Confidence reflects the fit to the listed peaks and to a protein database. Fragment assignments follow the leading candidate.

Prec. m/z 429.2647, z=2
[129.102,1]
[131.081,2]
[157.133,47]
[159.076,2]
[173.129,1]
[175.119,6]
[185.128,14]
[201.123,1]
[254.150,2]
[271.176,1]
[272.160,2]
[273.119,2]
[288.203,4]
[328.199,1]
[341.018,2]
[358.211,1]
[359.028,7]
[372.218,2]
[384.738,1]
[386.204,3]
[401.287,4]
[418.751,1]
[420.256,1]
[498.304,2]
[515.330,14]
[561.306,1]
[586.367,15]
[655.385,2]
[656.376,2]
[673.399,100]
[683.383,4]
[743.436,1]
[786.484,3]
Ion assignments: 175.119 [y1+ +R], 288.203 [y2+ +I], 401.287 [y3+ +L], 515.330 [y4+ +N], 586.367 [y5+ +A], 673.399 [y6+ +S], 786.484 [y7+ +L], 185.128 [b2+ +AL], 272.160 [b3+ +S], 271.176 [y2-NH3+], 498.304 [y4-NH3+], 655.385 [y6-H2O+], 656.376 [y6-NH3+], 328.199 [y6-H2O++], 384.738 [y7-H2O++], 254.150 [b3-H2O+], 157.133 [a2+], 420.256 [prec-H2O++], 131.081 [int. SA-CO], 159.076 [int. SA], 173.129 [int. LS-CO], 201.123 [int. LS], 273.119 [int. SAN], 386.204 [int. LSAN]
Peptide: ALSANLIR - 99%
Formula: C37H68N12O11 | Share of listed intensity explained: 92% | Bonds covered: 7 of 7 | Protein match: HNH Cas9-type domain-containing protein (Amuc_2010, B2UP49) | Residues: 612-619 | Order taken from the database: none

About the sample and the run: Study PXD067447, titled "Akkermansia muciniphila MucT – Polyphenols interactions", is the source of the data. The biological source of the sample is Akkermansia muciniphila ATCC BAA-835. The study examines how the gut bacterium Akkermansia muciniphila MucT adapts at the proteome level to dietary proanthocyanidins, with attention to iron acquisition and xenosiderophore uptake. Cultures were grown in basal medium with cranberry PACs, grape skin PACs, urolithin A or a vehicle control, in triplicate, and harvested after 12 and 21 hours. The sample: strain: MucT (ATCC BAA-835); material: cells; medium: basal medium; treatment: vehicle control; time: 12 h. Digestion was done with trypsin. Instrument used: Orbitrap Exploris 480. Fragmentation used: HCD.